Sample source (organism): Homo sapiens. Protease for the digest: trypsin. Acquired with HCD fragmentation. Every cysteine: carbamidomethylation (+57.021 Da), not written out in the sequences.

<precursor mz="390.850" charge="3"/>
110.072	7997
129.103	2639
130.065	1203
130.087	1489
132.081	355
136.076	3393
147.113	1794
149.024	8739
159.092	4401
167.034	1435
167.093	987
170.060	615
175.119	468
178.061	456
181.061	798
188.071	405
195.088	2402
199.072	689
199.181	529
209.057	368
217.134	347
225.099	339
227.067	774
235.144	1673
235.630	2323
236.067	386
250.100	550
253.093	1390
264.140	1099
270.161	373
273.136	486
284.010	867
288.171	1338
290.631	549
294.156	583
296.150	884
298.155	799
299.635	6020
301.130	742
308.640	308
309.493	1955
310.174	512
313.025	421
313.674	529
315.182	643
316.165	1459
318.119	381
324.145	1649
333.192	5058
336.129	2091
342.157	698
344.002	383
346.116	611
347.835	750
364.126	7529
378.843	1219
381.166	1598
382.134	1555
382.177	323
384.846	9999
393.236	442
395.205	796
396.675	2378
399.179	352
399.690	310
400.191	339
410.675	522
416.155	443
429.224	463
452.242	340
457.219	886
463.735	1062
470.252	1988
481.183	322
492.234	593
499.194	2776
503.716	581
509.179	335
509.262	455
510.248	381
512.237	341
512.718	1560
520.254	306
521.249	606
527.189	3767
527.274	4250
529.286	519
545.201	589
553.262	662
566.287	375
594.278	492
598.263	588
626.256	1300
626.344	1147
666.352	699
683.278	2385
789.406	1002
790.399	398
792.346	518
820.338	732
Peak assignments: 110.072 [immonium H], 129.103 [y1-H2O], 130.087 [y1-NH3], 136.076 [immonium Y], 147.113 [y1], 159.092 [immonium W], 167.093 [int(GH-CO)], 195.088 [int(GH)], 225.099 [int(DH-CO)], 227.067 [b2-H2O], 235.630 [y3^2], 253.093 [int(DH)], 264.140 [y4^2], 273.136 [int(HY-CO)], 294.156 [int(VGH)], 296.150 [int(HW-CO)], 301.130 [int(HY)], 309.493 [y7^3], 313.674 [y5^2], 315.182 [y2-H2O], 316.165 [y2-NH3], 324.145 [int(HW)], 333.192 [y2], 347.835 [y8^3], 364.126 [b3-H2O], 381.166 [int(GHW)], 382.134 [b3], 384.846 [p-H2O^3], 395.205 [y6^2], 410.675 [b7-H2O^2], 416.155 [int(DHY)], 452.242 [y3-H2O], 457.219 [int(HYVG)], 463.735 [y7^2], 470.252 [y3], 503.716 [b8-H2O^2], 509.262 [y4-H2O], 510.248 [y4-NH3], 512.718 [b8^2], 521.249 [y8^2], 527.189 [b4-H2O], 527.274 [y4], 545.201 [b4], 626.256 [b5-H2O], 626.344 [y5], 683.278 [b6-H2O], 789.406 [y6], 820.338 [b7-H2O]
Proposed sequence: EDHYVGHWK, probability 99%
Mods: none
Molecular formula: C54H71N15O15
Calculated monoisotopic mass: 1169.5254 Da
Backbone bonds with an ion: 8 of 8
Protein: Alsin (ALS2, Q96Q42)
Species: Homo sapiens
Precursor neutral mass: 1169.528 Da
Residues whose order the peaks leave open: none